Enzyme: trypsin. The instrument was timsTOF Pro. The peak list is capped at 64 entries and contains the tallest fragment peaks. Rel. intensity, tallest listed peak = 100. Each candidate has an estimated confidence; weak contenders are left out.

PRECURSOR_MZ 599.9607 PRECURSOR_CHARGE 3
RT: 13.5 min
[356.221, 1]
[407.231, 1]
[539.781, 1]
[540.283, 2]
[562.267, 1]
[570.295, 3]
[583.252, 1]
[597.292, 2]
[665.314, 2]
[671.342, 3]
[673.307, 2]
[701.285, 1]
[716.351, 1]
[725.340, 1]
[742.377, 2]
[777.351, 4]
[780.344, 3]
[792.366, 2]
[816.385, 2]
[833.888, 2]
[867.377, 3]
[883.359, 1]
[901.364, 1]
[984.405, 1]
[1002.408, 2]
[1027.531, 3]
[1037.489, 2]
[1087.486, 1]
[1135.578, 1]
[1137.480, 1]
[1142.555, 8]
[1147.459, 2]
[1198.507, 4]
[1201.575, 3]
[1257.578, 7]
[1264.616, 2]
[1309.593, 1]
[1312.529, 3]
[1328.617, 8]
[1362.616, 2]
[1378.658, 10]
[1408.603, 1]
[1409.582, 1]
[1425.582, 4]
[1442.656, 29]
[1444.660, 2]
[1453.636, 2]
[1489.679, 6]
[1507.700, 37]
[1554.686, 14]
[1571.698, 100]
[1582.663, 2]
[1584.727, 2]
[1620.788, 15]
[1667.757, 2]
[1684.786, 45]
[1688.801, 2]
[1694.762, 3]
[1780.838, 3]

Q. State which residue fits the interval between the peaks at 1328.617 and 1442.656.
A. The interval measures 114.039 and matches asparagine (N), residue mass 114.043.

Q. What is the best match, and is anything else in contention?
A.
1) LLENADDREATYM(+15.99)LK, 99%

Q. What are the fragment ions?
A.
b3 356.221
y3 407.231
y14(3+) 562.267
y4 570.295
y5 671.342
y6 742.377
y13-18(2+) 777.351
y14-18(2+) 833.888
y8 1027.531
y9 1142.555
y10 1257.578
y11-64 1264.616
y11 1328.617
y12-64 1378.658
y12 1442.656
y13-64 1507.700
y13-17 1554.686
y13 1571.698
y14-64 1620.788
y14-17 1667.757
y14 1684.786